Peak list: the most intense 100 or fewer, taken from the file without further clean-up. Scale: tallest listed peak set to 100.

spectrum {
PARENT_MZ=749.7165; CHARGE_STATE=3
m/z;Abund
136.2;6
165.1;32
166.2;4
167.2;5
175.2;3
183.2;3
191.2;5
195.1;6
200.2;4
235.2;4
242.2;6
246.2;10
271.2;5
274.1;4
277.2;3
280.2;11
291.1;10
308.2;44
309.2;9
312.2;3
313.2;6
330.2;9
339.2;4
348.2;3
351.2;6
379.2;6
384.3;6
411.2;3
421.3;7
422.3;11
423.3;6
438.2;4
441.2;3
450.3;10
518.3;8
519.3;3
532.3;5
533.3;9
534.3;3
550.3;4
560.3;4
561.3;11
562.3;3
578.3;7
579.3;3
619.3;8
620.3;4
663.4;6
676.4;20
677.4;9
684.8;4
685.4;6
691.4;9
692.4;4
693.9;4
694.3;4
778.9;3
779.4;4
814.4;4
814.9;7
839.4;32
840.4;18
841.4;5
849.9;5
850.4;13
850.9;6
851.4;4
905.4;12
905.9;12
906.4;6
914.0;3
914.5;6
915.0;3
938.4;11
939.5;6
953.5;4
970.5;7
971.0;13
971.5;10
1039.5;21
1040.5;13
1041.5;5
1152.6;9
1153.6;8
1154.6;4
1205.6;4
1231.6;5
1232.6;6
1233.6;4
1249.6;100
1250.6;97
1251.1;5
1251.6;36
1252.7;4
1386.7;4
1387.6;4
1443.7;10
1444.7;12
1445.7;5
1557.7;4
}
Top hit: FC[+57.0215]IQAAIGHPLTVYGTGGQTR, 0.99
Modifications: carbamidomethylation on C2 | Molecular formula: C99H155N29O29S | Mass error: +0.5 ppm | Observed mass: 2246.128 Da | Order taken from the database: F1-C2, G17-T20
Marked peaks: 136.2 [Imm-Y], 175.2 [y1], 280.2 [a2], 308.2 [b2], 421.3 [b3], 518.3 [y5], 519.3 [y5 iso1], 532.3 [b4-17], 561.3 [y17-18^3 or y17-17^3], 619.3 [y6], 676.4 [y7], 677.4 [y7 iso1], 691.4 [b6], 692.4 [b6 iso1], 693.9 [y13^2], 778.9 [y15^2], 814.4 [y16^2], 839.4 [y8], 840.4 [y8 iso1], 850.4 [y17^2], 905.4 [y18-17^2 or y18-18^2], 938.4 [y9], 939.5 [y9 iso1], 971.0 [y19^2], 1039.5 [y10], 1040.5 [y10 iso1], 1152.6 [y11], 1153.6 [y11 iso1], 1231.6 [y12-18], 1232.6 [y12-17], 1233.6 [y12-17 iso1], 1249.6 [y12], 1250.6 [y12 iso1], 1386.7 [y13], 1387.6 [y13 iso1], 1443.7 [y14]

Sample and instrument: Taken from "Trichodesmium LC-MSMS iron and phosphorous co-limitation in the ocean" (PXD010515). Organism: Trichodesmium erythraeum IMS101. Sample details: strain: IMS101. Enzyme: trypsin. The measurements were made on Orbitrap Fusion. Fragment masses are of low resolution, good to about 0.5 m/z.